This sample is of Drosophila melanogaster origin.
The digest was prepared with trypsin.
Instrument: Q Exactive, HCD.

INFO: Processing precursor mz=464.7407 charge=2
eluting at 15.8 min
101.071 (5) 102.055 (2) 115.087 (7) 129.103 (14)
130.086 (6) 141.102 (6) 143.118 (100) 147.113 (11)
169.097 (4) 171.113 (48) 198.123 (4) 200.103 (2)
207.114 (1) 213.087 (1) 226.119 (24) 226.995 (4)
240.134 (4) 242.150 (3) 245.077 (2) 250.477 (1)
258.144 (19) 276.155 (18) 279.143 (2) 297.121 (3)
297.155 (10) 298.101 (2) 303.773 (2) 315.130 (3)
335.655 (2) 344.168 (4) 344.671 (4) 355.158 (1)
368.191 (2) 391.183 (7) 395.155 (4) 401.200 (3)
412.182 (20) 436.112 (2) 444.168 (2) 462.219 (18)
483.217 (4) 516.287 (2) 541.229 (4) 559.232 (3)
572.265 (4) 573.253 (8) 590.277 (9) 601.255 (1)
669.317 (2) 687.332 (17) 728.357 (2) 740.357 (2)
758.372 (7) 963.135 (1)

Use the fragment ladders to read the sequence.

Taking the precursor at m/z 464.7407 with its charge of 2+, we get a neutral mass of 927.467 Da.

We read the y series from the C-terminus, starting from water plus a proton (19.018):
y1 147.113: +128.095 = K
y2 276.155: +129.042 = E
y3 391.183: +115.028 = D
y4 462.219: +71.036 = A
y5 590.277: +128.058 = Q
y6 687.332: +97.055 = P
y7 758.372: +71.040 = A
Between the last y ion and the whole peptide (MH+): 170.10 = perhaps A + V, or G + L/I (order unknown)

Start at 1.007 (a proton) and follow the b series from the N-terminus:
b2 171.113: +170.106 = perhaps A + V, or G + L/I (order unknown)
b3 242.150: +71.037 = A

Result: (170.106 Da)APQADEK, incomplete where a mass is shown.

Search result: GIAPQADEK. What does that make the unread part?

170.106 Da is GI, whose residues add up to 170.106.
Peptide mass: 927.466 Da (calculated).

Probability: 0.99
Peak labels: 101.071 imm Q, 102.055 imm E, 129.103 y1-H2O+, 130.086 y1-NH3+, 141.102 int. AP-CO, 143.118 a2+, 147.113 y1+, 169.097 int. AP, 171.113 b2+, 198.123 int. PQ-CO, 200.103 int. QA, 226.119 int. PQ, 242.150 b3+, 245.077 int. DE, 258.144 y2-H2O+, 276.155 y2+, 297.155 int. APQ, 315.130 int. QAD, 335.655 y6-NH3++, 344.168 y6++, 368.191 int. APQA, 391.183 y3+, 412.182 int. PQAD, 462.219 y4+, 541.229 int. PQADE, 572.265 y5-H2O+, 573.253 y5-NH3+, 590.277 y5+, 669.317 y6-H2O+, 687.332 y6+, 740.357 y7-H2O+, 758.372 y7+